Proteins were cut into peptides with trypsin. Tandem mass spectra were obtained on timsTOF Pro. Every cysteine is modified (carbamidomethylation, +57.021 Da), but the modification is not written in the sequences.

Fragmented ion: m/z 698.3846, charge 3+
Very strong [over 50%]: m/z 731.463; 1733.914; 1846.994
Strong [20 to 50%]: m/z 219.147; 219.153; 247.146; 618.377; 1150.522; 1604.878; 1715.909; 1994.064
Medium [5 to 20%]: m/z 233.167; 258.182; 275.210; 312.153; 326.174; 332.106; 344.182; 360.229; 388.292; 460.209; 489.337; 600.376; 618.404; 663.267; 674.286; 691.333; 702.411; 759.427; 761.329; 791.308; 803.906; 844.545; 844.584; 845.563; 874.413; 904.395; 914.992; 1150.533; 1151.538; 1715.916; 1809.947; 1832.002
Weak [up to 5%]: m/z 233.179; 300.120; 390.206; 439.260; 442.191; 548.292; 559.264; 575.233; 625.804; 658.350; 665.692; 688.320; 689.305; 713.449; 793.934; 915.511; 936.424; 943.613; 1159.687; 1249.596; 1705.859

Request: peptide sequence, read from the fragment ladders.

The precursor m/z of 698.3846 at charge 3+ translates to a neutral mass of 2092.132 Da.

Starting from water plus a proton (19.018), the y series reads from the C-terminus:
y2 275.210: +256.192 = tentatively K + K
y3 388.292: +113.082 = L/I
y4 489.337: +101.045 = T
y5 618.377: +129.040 = E
y6 731.463: +113.086 = L/I
y7 844.545: +113.082 = L/I
y8 943.613: +99.068 = V
y10 1159.687: +216.074 = a gap that may be D + T, or E + S (this step gives no order)
y(n) 1604.878: +445.191 = residues left unassigned
y(n) 1733.914: +129.036 = E
y(n) 1846.994: +113.080 = L/I
y(n) 1994.064: +147.070 = F
Step from the final y ion to the whole peptide (MH+): 99.08 = V

b series, reading in from the N-terminus, initial value a proton (1.007):
b2 247.146: +246.139 = a gap that may be F + V (this step gives no order)
b3 360.229: +113.083 = L/I
b(n) 691.333: +331.104 = residues left unassigned
b(n) 1150.522: +459.189 = residues left unassigned
b(n) 1249.596: +99.074 = V
b(n) 1705.859: +456.263 = residues left unassigned
Delta mass, final b ion to full peptide (MH+ minus water): 369.27 = residues left unassigned

Given the precursor mass, the b ion at 691.333 and the y ion at 1604.878 break bonds that are 202.06 apart: a gap that may be A + M, or D + S (this step gives no order)
Given the precursor mass, the b ion at 691.333 and the y ion at 1159.687 break bonds that are 243.13 apart: a gap that may be D + K, or R + S (this step gives no order)

Result: VFLE[gap 202.06][gap 243.13][gap 216.074]VLLETL[gap 256.192], incomplete where a mass is shown. L is written for L/I.

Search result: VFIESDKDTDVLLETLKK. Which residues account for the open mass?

- SD: calculated 202.059, observed 202.06
- KD: calculated 243.122, observed 243.13
- TD: calculated 216.075, observed 216.074
- KK: calculated 256.190, observed 256.192
Its calculated mass is 2092.130 Da, and the precursor gives 2092.132.

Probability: 0.99
Peak annotations:
y_16 1846.994
y_15 1733.914
y_6 731.463
y_5 618.377
y_14 1604.878
y_15-H2O 1715.909
y_17 1994.064
a_2 219.147
b_10 1150.522
b_2 247.146
y_7 844.545
y_4 489.337
y_2 275.210
b_3 360.229
y_13(2+) 759.427
y_5-H2O 600.376
internal LET 344.182
b_6 691.333
y_3 388.292
y_16-H2O(2+) 914.992
y_2-NH3 258.182
internal ESD 332.106
y_8 943.613
y_10 1159.687
y_6-H2O 713.449
b_15 1705.859
b_11 1249.596
y_14-H2O(2+) 793.934